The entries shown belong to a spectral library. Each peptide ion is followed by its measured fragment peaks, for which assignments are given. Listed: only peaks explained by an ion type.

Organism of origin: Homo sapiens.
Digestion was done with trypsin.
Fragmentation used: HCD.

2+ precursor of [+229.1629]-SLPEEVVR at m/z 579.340
102.055 15 E immonium
112.087 10 R-17 immonium
158.092 21 y1-17
175.119 100 y1
199.107 12 PE-28 internal
227.102 33 PE internal
230.170 66 cleaved tag
257.160 9 y2-17
274.186 7 y2
289.206 16 a1
317.203 59 b1
356.145 51 PEE internal
373.256 19 y3
402.290 19 a2
430.286 54 b2
455.213 18 PEEV internal
502.298 9 y4
656.380 38 b4
728.399 12 y6
785.423 41 b5
Conf.: 99%